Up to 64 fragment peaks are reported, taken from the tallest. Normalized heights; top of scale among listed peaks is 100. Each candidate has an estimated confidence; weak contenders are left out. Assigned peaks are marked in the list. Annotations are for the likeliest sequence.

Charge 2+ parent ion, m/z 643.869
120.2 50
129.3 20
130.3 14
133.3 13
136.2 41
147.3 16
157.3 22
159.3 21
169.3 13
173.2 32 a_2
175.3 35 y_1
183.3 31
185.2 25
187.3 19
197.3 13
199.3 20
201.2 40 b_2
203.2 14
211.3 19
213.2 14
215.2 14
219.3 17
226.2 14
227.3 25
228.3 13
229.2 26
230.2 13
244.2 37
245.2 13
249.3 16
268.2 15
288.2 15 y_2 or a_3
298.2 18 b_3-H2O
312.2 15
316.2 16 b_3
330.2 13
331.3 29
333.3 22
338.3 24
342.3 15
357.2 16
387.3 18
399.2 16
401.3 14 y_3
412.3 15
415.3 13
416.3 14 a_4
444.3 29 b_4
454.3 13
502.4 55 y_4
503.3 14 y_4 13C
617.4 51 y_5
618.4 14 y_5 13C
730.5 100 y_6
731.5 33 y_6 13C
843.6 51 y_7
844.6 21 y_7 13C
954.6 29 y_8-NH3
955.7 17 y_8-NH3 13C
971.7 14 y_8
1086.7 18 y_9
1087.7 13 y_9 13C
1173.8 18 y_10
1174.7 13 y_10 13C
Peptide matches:
  LSDQIIDTLIR (prob. 99%)
Modifications: none; Molecular formula: C56H99N15O19; Calculated monoisotopic mass: 1285.7242 Da; Intensity explained: 46%; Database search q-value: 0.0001; Protein match: Programmed cell death protein 6 isoform X1 (408672, A0A7M7KY49); Organism: Apis mellifera; Precursor neutral mass: 1285.723 Da; Order not fixed by the main ion series: none

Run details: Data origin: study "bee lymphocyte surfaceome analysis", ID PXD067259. The sample analysed here came from Apis mellifera. Sample details: material: hemocytes; extract: cell-surface tryptic shaving peptides. Digestion of the proteins employed trypsin. Precursors were fragmented using HCD; instrument: Orbitrap Exploris 240. Fragment masses are of low resolution, good to about 0.5 m/z.